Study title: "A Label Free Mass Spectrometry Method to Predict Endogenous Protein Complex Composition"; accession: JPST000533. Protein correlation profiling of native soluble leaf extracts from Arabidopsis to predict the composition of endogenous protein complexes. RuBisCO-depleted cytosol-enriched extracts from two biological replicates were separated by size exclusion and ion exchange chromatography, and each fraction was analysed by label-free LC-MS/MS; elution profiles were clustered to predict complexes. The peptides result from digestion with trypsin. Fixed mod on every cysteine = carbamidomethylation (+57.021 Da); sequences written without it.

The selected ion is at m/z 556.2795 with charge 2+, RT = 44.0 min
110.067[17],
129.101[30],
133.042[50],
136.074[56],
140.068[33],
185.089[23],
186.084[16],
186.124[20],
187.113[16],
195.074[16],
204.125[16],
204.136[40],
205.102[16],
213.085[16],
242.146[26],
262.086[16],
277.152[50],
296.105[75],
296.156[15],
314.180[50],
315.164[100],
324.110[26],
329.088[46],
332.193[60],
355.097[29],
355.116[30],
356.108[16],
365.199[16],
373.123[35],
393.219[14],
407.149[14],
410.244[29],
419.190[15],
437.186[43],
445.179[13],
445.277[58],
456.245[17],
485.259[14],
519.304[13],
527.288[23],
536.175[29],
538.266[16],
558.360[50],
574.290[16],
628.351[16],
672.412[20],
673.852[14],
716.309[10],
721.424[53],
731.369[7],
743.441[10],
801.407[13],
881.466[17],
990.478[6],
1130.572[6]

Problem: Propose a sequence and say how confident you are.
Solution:
1. ETCYLLQGK, probability 99%

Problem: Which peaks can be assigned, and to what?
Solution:
  129.10 y1-H2O
  133.04 imm C(cam)
  136.07 imm Y
  186.12 y2-H2O
  204.14 y2
  213.09 b2-H2O
  314.18 y3-H2O
  315.16 y3-NH3
  332.19 y3
  437.19 internal CYL
  445.28 y4
  536.18 b4-H2O
  558.36 y5
  721.42 y6

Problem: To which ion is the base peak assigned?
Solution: m/z 315.164: y3-NH3, the last 3 residues (QGK), charge 1+ after loss of ammonia.

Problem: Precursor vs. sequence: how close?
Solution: Taking 556.2762 as the calculated m/z, the error equals +5.8 ppm.